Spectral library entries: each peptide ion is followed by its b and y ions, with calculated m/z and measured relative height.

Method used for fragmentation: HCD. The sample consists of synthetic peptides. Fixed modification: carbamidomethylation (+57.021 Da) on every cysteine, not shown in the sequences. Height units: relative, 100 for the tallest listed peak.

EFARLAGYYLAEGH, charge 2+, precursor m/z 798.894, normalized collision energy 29
-----
> 156.077,100 <y_1>
> 213.098,82 <y_2>
> 277.118,2 <b_2>
> 342.141,33 <y_3>
> 413.178,31 <y_4>
> 454.735,3 <b_8^2>
> 504.257,5 <b_4>
> 526.262,10 <y_5>
> 536.267,7 <b_9^2>
> 592.809,4 <b_10^2>
> 617.341,2 <b_5>
> 628.327,2 <b_11^2>
> 660.838,2 <y_12^2>
> 688.378,6 <b_6>
> 689.325,7 <y_6>
> 734.373,7 <y_13^2>
> 745.399,4 <b_7>
> 852.389,2 <y_7>
> 908.462,17 <b_8>
> 909.410,7 <y_8>
> 980.447,3 <y_9>
> 1071.526,26 <b_9>
> 1093.531,3 <y_10>
> 1184.610,22 <b_10>
> 1255.647,27 <b_11>
> 1384.690,37 <b_12>
> 1441.711,44 <b_13>
-----

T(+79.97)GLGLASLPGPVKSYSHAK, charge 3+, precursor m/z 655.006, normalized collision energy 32
-----
> 147.113,7 <y_1>
> 218.150,9 <y_2>
> 239.043,5 <b_2>
> 352.127,15 <b_3>
> 355.209,3 <y_3>
> 409.148,8 <b_4>
> 410.719,3 <y_7^2>
> 508.780,10 <y_9^2>
> 537.291,6 <y_10^2>
> 585.817,100 <y_11^2>
> 605.304,3 <y_5>
> 642.359,13 <y_12^2>
> 685.875,18 <y_13^2>
> 692.336,17 <y_6>
> 721.394,46 <y_14^2>
> 777.936,15 <y_15^2>
> 806.446,60 <y_16^2>
> 820.431,10 <y_7>
> 891.499,5 <y_18^2>
> 919.500,4 <y_8>
> 1016.552,9 <y_9>
> 1073.574,9 <y_10>
> 1170.627,55 <y_11>
-----

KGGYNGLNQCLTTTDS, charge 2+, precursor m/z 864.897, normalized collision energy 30
-----
> 106.050,9 <y_1>
> 186.124,7 <b_2>
> 221.077,60 <y_2>
> 322.124,67 <y_3>
> 402.704,14 <b_8^2>
> 406.208,25 <b_4>
> 423.172,47 <y_4>
> 466.733,46 <b_9^2>
> 520.251,21 <b_5>
> 524.220,39 <y_5>
> 546.748,55 <b_10^2>
> 577.273,20 <b_6>
> 603.290,28 <b_11^2>
> 637.304,12 <y_6>
> 653.814,53 <b_12^2>
> 690.357,88 <b_7>
> 797.335,12 <y_7>
> 804.400,56 <b_8>
> 932.458,87 <b_9>
> 1092.489,69 <b_10>
> 1205.573,100 <b_11>
> 1306.621,60 <b_12>
> 1407.669,14 <b_13>
-----

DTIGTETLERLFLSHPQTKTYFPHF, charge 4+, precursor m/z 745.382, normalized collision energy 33
-----
> 166.086,8 <y_1>
> 217.082,92 <b_2>
> 303.145,43 <y_2>
> 330.166,5 <b_3>
> 387.187,7 <b_4>
> 400.198,80 <y_3>
> 488.235,2 <b_5>
> 520.764,1 <y_8^2>
> 547.266,6 <y_4>
> 584.793,2 <y_9^2>
> 615.322,2 <b_11^2>
> 633.319,63 <y_10^2>
> 673.691,3 <y_16^3>
> 701.849,5 <y_11^2>
> 710.330,3 <y_5>
> 716.706,2 <y_17^3>
> 745.398,11 <b_13^2>
> 754.400,3 <y_18^3>
> 788.083,10 <y_19^3>
> 801.907,3 <y_13^2>
> 811.377,5 <y_6>
> 831.097,12 <y_20^3>
> 857.444,9 <b_15^2>
> 860.443,2 <b_22^3>
> 864.780,19 <y_21^3>
> 875.441,4 <y_14^2>
> 883.787,100 <y_22^3>
> 921.482,28 <y_23^3>
> 931.983,1 <y_15^2>
> 939.472,4 <y_7>
> 1010.034,1 <y_16^2>
> 1040.520,6 <y_8>
> 1229.637,2 <b_11>
> 1265.631,6 <y_10>
-----

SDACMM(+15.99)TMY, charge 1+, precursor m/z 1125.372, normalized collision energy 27
-----
> 274.103,20 <b_3>
> 313.122,18 <y_2>
> 434.134,68 <b_4>
> 561.205,47 <y_4>
> 565.174,100 <b_5>
> 712.210,59 <b_6>
> 813.258,90 <b_7>
> 944.298,19 <b_8>
-----

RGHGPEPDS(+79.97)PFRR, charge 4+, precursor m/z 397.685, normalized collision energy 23
-----
> 166.114,2 <y_2^2>
> 175.119,7 <y_1>
> 176.098,21 <b_3^2>
> 204.609,12 <b_4^2>
> 214.130,2 <b_2>
> 239.648,1 <y_3^2>
> 253.135,3 <b_5^2>
> 288.174,100 <y_4^2>
> 317.656,44 <b_6^2>
> 318.811,2 <y_7^3>
> 351.189,38 <b_3>
> 366.183,3 <b_7^2>
> 371.673,10 <y_5^2>
> 394.176,26 <y_9^3>
> 408.210,29 <b_4>
> 413.184,15 <y_10^3>
> 423.696,12 <b_8^2>
> 477.713,44 <y_7^2>
> 590.761,6 <y_9^2>
> 619.272,5 <y_10^2>
> 634.306,16 <b_6>
-----

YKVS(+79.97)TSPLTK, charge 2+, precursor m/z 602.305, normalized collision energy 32
-----
> 147.113,77 <y_1>
> 248.160,53 <y_2>
> 292.166,100 <b_2>
> 391.234,39 <b_3>
> 458.297,75 <y_4>
> 520.773,37 <y_9^2>
> 545.329,18 <y_5>
> 646.377,33 <y_6>
> 813.375,21 <y_7>
> 912.444,16 <y_8>
-----

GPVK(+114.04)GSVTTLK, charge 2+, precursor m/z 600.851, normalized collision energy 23
-----
> 147.113,14 <y_1>
> 155.081,17 <b_2>
> 254.150,22 <b_3>
> 260.197,10 <y_2>
> 361.245,6 <y_3>
> 462.292,10 <y_4>
> 474.280,28 <y_8^2>
> 496.288,64 <b_4>
> 523.814,21 <y_9^2>
> 553.309,7 <b_5>
> 572.340,32 <y_10^2>
> 640.341,7 <b_6>
> 705.414,100 <y_7>
> 739.410,7 <b_7>
> 941.505,12 <b_9>
> 947.552,53 <y_8>
> 1046.620,11 <y_9>
> 1054.589,18 <b_10>
-----

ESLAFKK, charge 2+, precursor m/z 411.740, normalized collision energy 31
-----
> 147.113,39 <y_1>
> 217.082,11 <b_2>
> 247.160,4 <y_4^2>
> 275.208,49 <y_2>
> 303.702,15 <y_5^2>
> 330.166,2 <b_3>
> 347.218,15 <y_6^2>
> 401.203,1 <b_4>
> 422.276,57 <y_3>
> 493.313,100 <y_4>
> 606.397,32 <y_5>
> 676.366,11 <b_6>
> 693.429,16 <y_6>
-----

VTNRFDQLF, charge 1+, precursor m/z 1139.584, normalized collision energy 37
-----
> 166.086,6 <y_1>
> 201.123,11 <b_2>
> 471.267,26 <b_4>
> 618.336,6 <b_5>
> 733.363,100 <b_6>
> 825.425,7 <y_6>
> 861.421,10 <b_7>
-----